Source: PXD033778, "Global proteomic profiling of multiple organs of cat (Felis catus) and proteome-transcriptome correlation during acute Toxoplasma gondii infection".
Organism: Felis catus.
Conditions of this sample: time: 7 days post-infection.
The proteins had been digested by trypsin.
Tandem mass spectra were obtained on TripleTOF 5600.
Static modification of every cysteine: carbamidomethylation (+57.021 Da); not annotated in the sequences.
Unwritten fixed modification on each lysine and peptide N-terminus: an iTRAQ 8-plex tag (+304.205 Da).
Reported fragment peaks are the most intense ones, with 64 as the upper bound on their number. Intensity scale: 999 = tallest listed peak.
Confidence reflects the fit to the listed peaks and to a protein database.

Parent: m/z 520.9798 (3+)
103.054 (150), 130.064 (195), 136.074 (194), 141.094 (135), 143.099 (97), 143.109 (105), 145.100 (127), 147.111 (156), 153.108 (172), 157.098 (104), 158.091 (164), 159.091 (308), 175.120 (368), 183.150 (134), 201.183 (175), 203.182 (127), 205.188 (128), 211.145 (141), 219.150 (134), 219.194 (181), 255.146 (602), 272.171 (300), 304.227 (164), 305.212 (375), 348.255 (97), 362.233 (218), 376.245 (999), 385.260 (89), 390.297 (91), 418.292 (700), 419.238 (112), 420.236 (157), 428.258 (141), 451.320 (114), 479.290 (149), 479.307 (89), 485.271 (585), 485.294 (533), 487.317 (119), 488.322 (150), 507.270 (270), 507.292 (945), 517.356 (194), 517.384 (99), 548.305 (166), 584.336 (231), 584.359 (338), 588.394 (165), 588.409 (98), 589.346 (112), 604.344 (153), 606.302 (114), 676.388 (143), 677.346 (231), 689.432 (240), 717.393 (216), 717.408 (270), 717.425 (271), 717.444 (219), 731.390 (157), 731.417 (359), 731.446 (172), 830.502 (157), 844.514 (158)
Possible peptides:
1. AMPLIFVGGVPR	very high
Modified residues: only the fixed ones | Elemental formula: C66[13C]7H121N18[15N]O16S | From protein: Protein-tyrosine sulfotransferase (TPST2, A0ABI8ABB7) | Observed mass: 1559.918 Da | Order not shown by the fragments: V7-G8, G9-V10
Labelled peaks:
ion	m/z
b1	376.245
b2	507.292
y2-NH3	255.146
tag ion	305.212
y1	175.120
y7	731.417
y6	584.359
y2	272.171
b4	717.425
a4	689.432
y1-NH3	158.091
y8	844.514
b5	830.502
b3	604.344
y9++	479.290
y4	428.258
a1	348.255